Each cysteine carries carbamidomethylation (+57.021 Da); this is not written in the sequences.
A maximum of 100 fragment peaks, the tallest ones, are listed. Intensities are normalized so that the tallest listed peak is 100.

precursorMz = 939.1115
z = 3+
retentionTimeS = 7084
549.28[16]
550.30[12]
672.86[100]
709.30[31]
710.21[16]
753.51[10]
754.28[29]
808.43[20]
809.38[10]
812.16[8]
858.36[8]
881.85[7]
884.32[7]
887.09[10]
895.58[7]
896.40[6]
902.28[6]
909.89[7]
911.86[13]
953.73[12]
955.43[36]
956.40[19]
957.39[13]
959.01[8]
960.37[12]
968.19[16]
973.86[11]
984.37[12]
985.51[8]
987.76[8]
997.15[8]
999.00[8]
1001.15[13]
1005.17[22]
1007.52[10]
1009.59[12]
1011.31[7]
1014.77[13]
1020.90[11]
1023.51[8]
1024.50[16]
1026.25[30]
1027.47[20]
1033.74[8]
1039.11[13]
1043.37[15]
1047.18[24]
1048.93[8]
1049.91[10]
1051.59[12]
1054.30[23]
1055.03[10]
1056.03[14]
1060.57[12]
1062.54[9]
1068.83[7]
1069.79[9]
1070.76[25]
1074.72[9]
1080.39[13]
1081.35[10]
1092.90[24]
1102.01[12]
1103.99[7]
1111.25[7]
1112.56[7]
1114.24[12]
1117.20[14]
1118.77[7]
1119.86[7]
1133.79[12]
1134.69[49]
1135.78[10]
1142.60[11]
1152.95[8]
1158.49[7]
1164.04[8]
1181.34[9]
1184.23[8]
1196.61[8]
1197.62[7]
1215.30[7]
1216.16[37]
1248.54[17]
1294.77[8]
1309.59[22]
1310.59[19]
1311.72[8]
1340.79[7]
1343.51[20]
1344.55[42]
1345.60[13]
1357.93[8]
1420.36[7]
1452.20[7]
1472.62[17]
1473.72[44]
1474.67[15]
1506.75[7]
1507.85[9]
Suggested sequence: DLMETAKPYFIYPGYAFVCYPNR
P(correct): 99%
Theoretical neutral mass: 2814.3186 Da; Bonds covered: 9 of 22; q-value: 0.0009; Protein match: Saccharopine dehydrogenase [NADP(+), L-glutamate-forming] (lys9, O59711); Position in protein: 201-223; Species: Schizosaccharomyces pombe; Residues the ladder does not order: D1-E4, T5-F10, P13-Y15, Y20-R23
Peaks accounted for:
m/z 549.28: y4
m/z 709.30: y5
m/z 808.43: y6
m/z 955.43: y7
m/z 1026.25: y8
m/z 1343.51: y11
m/z 1506.75: y12
m/z 754.28: y12^2
m/z 1164.04: y19^2
m/z 1196.61: b10
m/z 1309.59: b11
m/z 1472.62: b12
m/z 895.58: b15^2
m/z 858.36: a8
m/z 710.21: y5 M+1
m/z 809.38: y6 M+1
m/z 956.40: y7 M+1
m/z 1197.62: b10 M+1
m/z 1310.59: b11 M+1

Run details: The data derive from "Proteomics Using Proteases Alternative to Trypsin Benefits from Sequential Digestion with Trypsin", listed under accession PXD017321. The sample was prepared from Schizosaccharomyces pombe OY26. Instrument: LTQ Orbitrap Elite, CID. MS2 resolution: low (0.5 m/z tolerance).